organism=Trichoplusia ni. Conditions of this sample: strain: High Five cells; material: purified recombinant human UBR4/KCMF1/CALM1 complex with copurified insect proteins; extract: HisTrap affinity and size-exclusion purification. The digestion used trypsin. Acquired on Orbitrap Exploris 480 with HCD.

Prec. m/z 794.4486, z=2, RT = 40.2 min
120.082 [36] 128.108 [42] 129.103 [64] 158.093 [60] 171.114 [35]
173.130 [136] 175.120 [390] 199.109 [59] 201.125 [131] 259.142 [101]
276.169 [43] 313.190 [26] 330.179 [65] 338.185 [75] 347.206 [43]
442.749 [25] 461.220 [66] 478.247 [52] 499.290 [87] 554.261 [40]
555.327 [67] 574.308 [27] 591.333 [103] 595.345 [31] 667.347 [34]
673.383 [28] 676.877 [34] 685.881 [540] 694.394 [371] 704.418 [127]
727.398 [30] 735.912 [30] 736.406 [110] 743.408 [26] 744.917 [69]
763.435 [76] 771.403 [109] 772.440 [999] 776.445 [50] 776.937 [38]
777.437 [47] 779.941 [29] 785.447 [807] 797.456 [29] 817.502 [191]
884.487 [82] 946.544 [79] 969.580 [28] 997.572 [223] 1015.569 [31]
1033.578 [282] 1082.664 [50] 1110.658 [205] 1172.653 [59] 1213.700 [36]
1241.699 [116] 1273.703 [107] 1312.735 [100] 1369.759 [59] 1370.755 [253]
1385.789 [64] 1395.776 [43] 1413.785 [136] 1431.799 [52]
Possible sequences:
1. VTPTRSEIIIMATR (confidence 0.99)
Modified residues: none
Molecular formula: C68H122N20O21S
Mass error: +0.8 ppm
Explained intensity: 77%
Measured neutral mass: 1586.883 Da
Order not fixed by the main ion series: P3-T4
Assignments: 158.093 y1-NH3, 171.114 TP-CO internal, 173.130 a2, 175.120 y1, 199.109 TP internal, 201.125 b2, 259.142 y2-NH3, 276.169 y2, 330.179 y3-NH3, 347.206 y3, 442.749 b8 2+, 461.220 y4-NH3, 478.247 y4, 499.290 b9 2+, 555.327 b5, 574.308 y5-NH3, 591.333 y5, 595.345 y10 2+, 685.881 y12-NH3 2+, 694.394 y12 2+, 704.418 y6, 735.912 y13-H2O 2+, 736.406 y13-NH3 2+, 743.408 a7, 744.917 y13 2+, 771.403 b7, 785.447 prec-H2O 2+, 817.502 y7, 884.487 b8, 946.544 y8, 969.580 a9, 997.572 b9, 1015.569 y9-H2O, 1033.578 y9, 1082.664 a10, 1110.658 b10, 1172.653 y10-NH3, 1213.700 a11, 1241.699 b11, 1273.703 y11-NH3, 1312.735 b12, 1369.759 y12-H2O, 1370.755 y12-NH3, 1385.789 a13, 1395.776 b13-H2O, 1413.785 b13